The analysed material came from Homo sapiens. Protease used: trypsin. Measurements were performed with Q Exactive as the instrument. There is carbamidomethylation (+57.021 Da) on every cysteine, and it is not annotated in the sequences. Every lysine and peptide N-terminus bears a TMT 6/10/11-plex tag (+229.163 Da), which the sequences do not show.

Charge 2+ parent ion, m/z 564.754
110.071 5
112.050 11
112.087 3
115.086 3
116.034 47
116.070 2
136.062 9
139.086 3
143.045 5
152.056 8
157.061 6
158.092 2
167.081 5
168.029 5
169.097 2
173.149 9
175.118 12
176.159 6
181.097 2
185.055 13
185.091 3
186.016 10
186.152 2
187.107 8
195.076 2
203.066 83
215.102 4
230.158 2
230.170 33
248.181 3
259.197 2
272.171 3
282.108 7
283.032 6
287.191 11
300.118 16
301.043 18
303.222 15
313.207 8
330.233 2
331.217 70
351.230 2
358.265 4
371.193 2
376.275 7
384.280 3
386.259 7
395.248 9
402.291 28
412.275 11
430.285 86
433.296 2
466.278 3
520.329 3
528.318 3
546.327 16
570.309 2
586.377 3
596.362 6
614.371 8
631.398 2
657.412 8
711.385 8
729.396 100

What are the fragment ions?
ion	m/z
y1	186.016
y2	301.043
b1	331.217
b2	430.285
b4	614.371
b5	729.396
y2-H3PO4	203.066
y2-H2O	283.032
b2-H2O	412.275
b4-H2O	596.362
b5-H2O	711.385
a1	303.222
a2	402.291
a4	586.377
int(PS-H2O)	167.081
int(PS)	185.091
int(DV-CO)	187.107
int(DV)	215.102
int(PSD-H2O)	282.108
int(PSD)	300.118
cleaved tag	230.170

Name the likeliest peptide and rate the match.
TVPSDVDS[+79.9663], probability 99%

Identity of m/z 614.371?
Peak m/z 614.371 -> b4: the first 4 residues (TVPS), charge 1+.